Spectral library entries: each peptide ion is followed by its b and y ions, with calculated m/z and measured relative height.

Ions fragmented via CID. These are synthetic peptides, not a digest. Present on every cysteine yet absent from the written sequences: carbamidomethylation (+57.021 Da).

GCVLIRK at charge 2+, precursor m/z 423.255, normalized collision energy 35
m_z = 147.113, RelativeIntensity = 6, annotation = y1
m_z = 218.059, RelativeIntensity = 47, annotation = b2
m_z = 303.214, RelativeIntensity = 22, annotation = y2
m_z = 314.729, RelativeIntensity = 13, annotation = y5^2
m_z = 317.128, RelativeIntensity = 27, annotation = b3
m_z = 350.202, RelativeIntensity = 2, annotation = b6^2
m_z = 394.744, RelativeIntensity = 23, annotation = y6^2
m_z = 416.298, RelativeIntensity = 40, annotation = y3
m_z = 430.212, RelativeIntensity = 5, annotation = b4
m_z = 529.382, RelativeIntensity = 100, annotation = y4
m_z = 543.296, RelativeIntensity = 3, annotation = b5
m_z = 628.450, RelativeIntensity = 87, annotation = y5
m_z = 699.397, RelativeIntensity = 18, annotation = b6

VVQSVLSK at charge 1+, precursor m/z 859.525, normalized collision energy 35
m_z = 327.203, RelativeIntensity = 36, annotation = b3
m_z = 347.229, RelativeIntensity = 71, annotation = y3
m_z = 414.235, RelativeIntensity = 68, annotation = b4
m_z = 446.297, RelativeIntensity = 44, annotation = y4
m_z = 513.303, RelativeIntensity = 70, annotation = b5
m_z = 533.329, RelativeIntensity = 86, annotation = y5
m_z = 626.387, RelativeIntensity = 59, annotation = b6
m_z = 661.388, RelativeIntensity = 100, annotation = y6
m_z = 713.419, RelativeIntensity = 49, annotation = b7
m_z = 760.456, RelativeIntensity = 29, annotation = y7

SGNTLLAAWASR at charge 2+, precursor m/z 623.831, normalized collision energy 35
m_z = 259.104, RelativeIntensity = 2, annotation = b3
m_z = 262.151, RelativeIntensity = 14, annotation = y2
m_z = 333.188, RelativeIntensity = 20, annotation = y3
m_z = 360.151, RelativeIntensity = 6, annotation = b4
m_z = 473.235, RelativeIntensity = 23, annotation = b5
m_z = 519.267, RelativeIntensity = 44, annotation = y4
m_z = 551.804, RelativeIntensity = 5, annotation = y10^2
m_z = 586.320, RelativeIntensity = 21, annotation = b6
m_z = 590.305, RelativeIntensity = 45, annotation = y5
m_z = 657.357, RelativeIntensity = 11, annotation = b7
m_z = 661.342, RelativeIntensity = 69, annotation = y6
m_z = 728.394, RelativeIntensity = 18, annotation = b8
m_z = 774.426, RelativeIntensity = 100, annotation = y7
m_z = 887.510, RelativeIntensity = 18, annotation = y8
m_z = 914.473, RelativeIntensity = 13, annotation = b9
m_z = 985.510, RelativeIntensity = 17, annotation = b10
m_z = 988.557, RelativeIntensity = 6, annotation = y9
m_z = 1072.542, RelativeIntensity = 6, annotation = b11

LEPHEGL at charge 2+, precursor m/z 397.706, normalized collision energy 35
m_z = 243.134, RelativeIntensity = 49, annotation = b2
m_z = 477.246, RelativeIntensity = 1, annotation = b4
m_z = 552.278, RelativeIntensity = 100, annotation = y5
m_z = 681.320, RelativeIntensity = 2, annotation = y6

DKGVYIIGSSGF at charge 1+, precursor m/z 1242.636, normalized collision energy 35
m_z = 400.219, RelativeIntensity = 2, annotation = b4
m_z = 454.193, RelativeIntensity = 2, annotation = y5
m_z = 563.282, RelativeIntensity = 10, annotation = b5
m_z = 567.277, RelativeIntensity = 12, annotation = y6
m_z = 676.366, RelativeIntensity = 53, annotation = b6
m_z = 680.361, RelativeIntensity = 12, annotation = y7
m_z = 789.451, RelativeIntensity = 100, annotation = b7
m_z = 843.425, RelativeIntensity = 14, annotation = y8
m_z = 846.472, RelativeIntensity = 32, annotation = b8
m_z = 933.504, RelativeIntensity = 44, annotation = b9
m_z = 942.493, RelativeIntensity = 2, annotation = y9
m_z = 999.515, RelativeIntensity = 7, annotation = y10
m_z = 1020.536, RelativeIntensity = 58, annotation = b10
m_z = 1077.557, RelativeIntensity = 43, annotation = b11
m_z = 1127.609, RelativeIntensity = 44, annotation = y11

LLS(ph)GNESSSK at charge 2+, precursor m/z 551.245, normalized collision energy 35
m_z = 227.175, RelativeIntensity = 33, annotation = b2
m_z = 234.145, RelativeIntensity = 3, annotation = y2
m_z = 321.177, RelativeIntensity = 9, annotation = y3
m_z = 394.174, RelativeIntensity = 20, annotation = b3
m_z = 408.209, RelativeIntensity = 23, annotation = y4
m_z = 438.161, RelativeIntensity = 1, annotation = y8^2
m_z = 451.195, RelativeIntensity = 5, annotation = b4
m_z = 494.703, RelativeIntensity = 31, annotation = y9^2
m_z = 537.251, RelativeIntensity = 11, annotation = y5
m_z = 565.238, RelativeIntensity = 3, annotation = b5
m_z = 651.294, RelativeIntensity = 4, annotation = y6
m_z = 694.281, RelativeIntensity = 7, annotation = b6
m_z = 708.316, RelativeIntensity = 30, annotation = y7
m_z = 781.313, RelativeIntensity = 2, annotation = b7
m_z = 875.314, RelativeIntensity = 100, annotation = y8
m_z = 955.377, RelativeIntensity = 2, annotation = b9
m_z = 988.398, RelativeIntensity = 5, annotation = y9